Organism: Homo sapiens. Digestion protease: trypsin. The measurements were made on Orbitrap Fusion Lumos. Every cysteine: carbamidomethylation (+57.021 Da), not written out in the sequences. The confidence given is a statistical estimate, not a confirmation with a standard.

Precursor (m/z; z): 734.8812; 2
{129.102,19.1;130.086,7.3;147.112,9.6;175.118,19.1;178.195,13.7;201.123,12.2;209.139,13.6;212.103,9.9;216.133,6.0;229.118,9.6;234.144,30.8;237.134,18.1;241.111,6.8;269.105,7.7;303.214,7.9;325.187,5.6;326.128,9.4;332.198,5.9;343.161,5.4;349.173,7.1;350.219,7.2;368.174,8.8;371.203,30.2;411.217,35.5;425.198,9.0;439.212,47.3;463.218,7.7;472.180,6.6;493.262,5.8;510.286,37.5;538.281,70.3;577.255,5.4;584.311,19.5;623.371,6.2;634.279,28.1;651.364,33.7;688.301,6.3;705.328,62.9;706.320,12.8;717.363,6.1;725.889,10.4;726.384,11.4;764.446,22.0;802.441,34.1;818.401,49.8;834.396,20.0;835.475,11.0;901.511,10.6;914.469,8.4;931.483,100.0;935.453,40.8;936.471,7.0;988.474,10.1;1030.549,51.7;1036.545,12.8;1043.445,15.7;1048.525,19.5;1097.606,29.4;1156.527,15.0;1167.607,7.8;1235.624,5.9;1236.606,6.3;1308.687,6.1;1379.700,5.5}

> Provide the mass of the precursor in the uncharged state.
1467.748 Da = 2 × (m/z − 1.00728).

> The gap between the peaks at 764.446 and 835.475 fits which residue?
It works out to 71.029, which fits alanine (A) (residue mass 71.037).

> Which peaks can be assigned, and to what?
129.102: y1-H2O, 130.086: y1-NH3, 147.112: y1, 209.139: int HV-CO, 216.133: y2-H2O, 234.144: y2, 237.134: int HV, 241.111: int MH-CO, 269.105: int MH, 326.128: int GMH, 349.173: y3, 350.219: int HVI, 368.174: int MHV, 411.217: a4, 425.198: int GMHV, 439.212: b4, 463.218: y4, 510.286: a5, 538.281: b5, 577.255: y5, 584.311: y11 2+, 623.371: a6, 634.279: y6, 651.364: b6, 688.301: y7-NH3, 705.328: y7, 725.889: parent-H2O 2+, 726.384: parent-H2O 2+ iso1, 764.446: b7, 818.401: y8, 835.475: b8, 914.469: y9-NH3, 931.483: y9, 1030.549: y10, 1167.607: y11, 1235.624: b12

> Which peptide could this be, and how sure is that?
LGMHVIIAGNNDSK
Posterior probability: 99%
Lower-ranked matches: none